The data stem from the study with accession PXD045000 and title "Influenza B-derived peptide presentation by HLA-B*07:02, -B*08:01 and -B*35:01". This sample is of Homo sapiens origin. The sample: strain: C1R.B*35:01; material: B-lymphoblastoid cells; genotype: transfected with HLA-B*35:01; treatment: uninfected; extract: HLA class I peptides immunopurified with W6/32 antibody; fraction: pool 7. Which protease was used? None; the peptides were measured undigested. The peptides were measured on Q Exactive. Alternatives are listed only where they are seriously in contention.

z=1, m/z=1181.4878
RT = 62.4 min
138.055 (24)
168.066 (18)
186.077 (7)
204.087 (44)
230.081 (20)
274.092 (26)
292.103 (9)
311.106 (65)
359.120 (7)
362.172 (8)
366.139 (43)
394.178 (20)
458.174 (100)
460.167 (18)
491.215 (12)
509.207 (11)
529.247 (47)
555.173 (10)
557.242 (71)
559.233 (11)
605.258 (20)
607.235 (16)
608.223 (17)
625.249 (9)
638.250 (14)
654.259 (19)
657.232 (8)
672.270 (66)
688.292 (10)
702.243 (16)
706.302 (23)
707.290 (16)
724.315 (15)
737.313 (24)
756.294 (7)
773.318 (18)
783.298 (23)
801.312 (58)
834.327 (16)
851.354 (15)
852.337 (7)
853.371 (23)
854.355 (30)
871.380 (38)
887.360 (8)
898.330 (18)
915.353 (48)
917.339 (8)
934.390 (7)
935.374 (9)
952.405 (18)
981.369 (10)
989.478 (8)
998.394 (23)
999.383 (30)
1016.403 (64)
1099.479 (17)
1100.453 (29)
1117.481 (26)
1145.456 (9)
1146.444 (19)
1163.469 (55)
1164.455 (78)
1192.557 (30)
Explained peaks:
b2: 311.106
int(DEN): 359.120
int(FVD): 362.172
b3-CH4SO: 394.178
b3: 458.174
int(DENT): 460.167
int(FVDE): 491.215
int(M[Oxidation]FVD): 509.207
a4: 529.247
b4: 557.242
y5-H2O: 607.235
y5-NH3: 608.223
y5: 625.249
b5-H2O: 654.259
b5: 672.270
y6-H2O: 706.302
y6-NH3: 707.290
y6: 724.315
b6-CH4SO: 737.313
a6: 773.318
b6-H2O: 783.298
b6: 801.312
b7-CH4SO: 851.354
y7-H2O: 853.371
y7-NH3: 854.355
y7: 871.380
a7: 887.360
b7-NH3: 898.330
b7: 915.353
b8-CH4SO: 952.405
b8-H2O: 998.394
b8-NH3: 999.383
b8: 1016.403
precursor-CH4SO: 1117.481
precursor-H2O: 1163.469
precursor-NH3: 1164.455
Top candidate: YM[Oxidation]FVDENTF [almost certain]
PTMs: oxidation on M2; Elemental formula: C54H72N10O18S; Theoretical neutral mass: 1180.4747 Da; Precursor mass error: +4.9 ppm; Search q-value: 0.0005